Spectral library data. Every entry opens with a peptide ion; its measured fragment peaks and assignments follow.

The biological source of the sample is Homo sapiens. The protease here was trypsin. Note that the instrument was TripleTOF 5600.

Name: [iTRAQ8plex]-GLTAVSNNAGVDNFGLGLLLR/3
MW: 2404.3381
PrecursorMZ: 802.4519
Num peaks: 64
129.104 119
136.077 102
141.097 90
143.107 139
145.106 147
158.092 196 y1-NH3
171.111 130 internal-AV
175.119 432 y1
186.087 122 internal-NA
199.182 90
201.184 179
202.083 185 internal-SN
203.185 130
215.116 94
219.197 139
229.097 102
230.075 126 internal-DN
262.116 123 internal-NF
271.180 103 y2-NH3
279.683 86
284.197 122 internal-LGL
288.204 307 y2
299.098 143
305.208 167
315.204 173
316.131 102
362.234 342 b1
370.135 129
387.167 94
401.291 452 y3
404.280 147
447.323 152 a2
451.314 204
475.315 369 b2
514.374 126 y4
522.785 130
531.298 192
532.342 159
557.346 106
558.355 334 b3-H2O
566.816 330
567.331 135
571.388 417 y5
576.365 526 b3
619.394 90
629.399 318 b4-H2O
647.402 999 b4
684.473 176 y6
741.493 987 y7
742.511 254
746.464 808 b5
747.482 181
766.259 122
815.495 180 b6-H2O
833.486 240
888.575 438 y8
947.536 204 b7
1002.609 660 y9
1100.613 114 y10-NH3
1117.630 746 y10
1189.612 103
1217.689 110
1256.727 98
1273.731 327 y12
Posterior probability: 99%